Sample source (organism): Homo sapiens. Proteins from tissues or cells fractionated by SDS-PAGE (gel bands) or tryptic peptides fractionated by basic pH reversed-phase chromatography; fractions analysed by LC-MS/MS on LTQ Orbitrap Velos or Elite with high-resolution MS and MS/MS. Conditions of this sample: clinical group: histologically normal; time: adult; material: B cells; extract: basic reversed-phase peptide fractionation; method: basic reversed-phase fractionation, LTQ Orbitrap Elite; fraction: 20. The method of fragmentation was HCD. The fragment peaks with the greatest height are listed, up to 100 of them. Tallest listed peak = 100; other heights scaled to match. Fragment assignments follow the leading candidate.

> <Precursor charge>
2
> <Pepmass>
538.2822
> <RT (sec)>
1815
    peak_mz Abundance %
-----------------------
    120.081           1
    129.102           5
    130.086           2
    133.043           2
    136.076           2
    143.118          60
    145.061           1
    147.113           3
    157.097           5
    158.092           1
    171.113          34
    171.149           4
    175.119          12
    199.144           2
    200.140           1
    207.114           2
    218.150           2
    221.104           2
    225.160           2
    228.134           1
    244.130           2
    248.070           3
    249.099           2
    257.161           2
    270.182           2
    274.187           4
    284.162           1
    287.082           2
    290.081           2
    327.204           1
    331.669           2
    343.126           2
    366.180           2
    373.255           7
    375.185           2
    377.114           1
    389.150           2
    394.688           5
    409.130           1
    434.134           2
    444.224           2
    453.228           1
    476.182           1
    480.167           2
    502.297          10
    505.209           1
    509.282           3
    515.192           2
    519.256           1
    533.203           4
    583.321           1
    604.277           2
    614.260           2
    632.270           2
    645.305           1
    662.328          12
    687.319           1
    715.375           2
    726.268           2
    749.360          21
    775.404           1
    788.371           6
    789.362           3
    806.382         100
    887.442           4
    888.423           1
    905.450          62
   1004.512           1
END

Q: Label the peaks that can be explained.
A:
175.119  y1+
274.187  y2+
373.255  y3+
502.297  y4+
662.328  y5+
331.669  y5++
749.360  y6+
375.185  y6++
806.382  y7+
905.450  y8+
453.228  y8++
1004.512  y9+
171.113  b2+
270.182  b3+
327.204  b4+
158.092  y1-NH3+
257.161  y2-NH3+
645.305  y5-NH3+
366.180  y6-H2O++
788.371  y7-H2O+
789.362  y7-NH3+
394.688  y7-H2O++
887.442  y8-H2O+
888.423  y8-NH3+
444.224  y8-H2O++
143.118  a2+
129.102  internal VG-CO
145.061  internal GS
157.097  internal VG
171.149  internal VV-CO
199.144  internal VV
244.130  internal VGS
248.070  internal SC(+57.02)
290.081  internal C(+57.02)E
377.114  internal SC(+57.02)E
389.150  internal C(+57.02)EV
434.134  internal GSC(+57.02)E
476.182  internal SC(+57.02)EV
133.043  imm(C(cam))

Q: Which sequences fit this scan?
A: AVVGSC(+57.02)EVVR
Reliability: 0.99

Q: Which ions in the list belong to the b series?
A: b2, b3 and b4.

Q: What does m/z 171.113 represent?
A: m/z 171.113, ion b2+, the first 2 residues (AV), charge 1+.

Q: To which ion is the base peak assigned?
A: m/z 806.382 corresponds to y7+, i.e. the last 7 residues (GSCEVVR), charge 1+.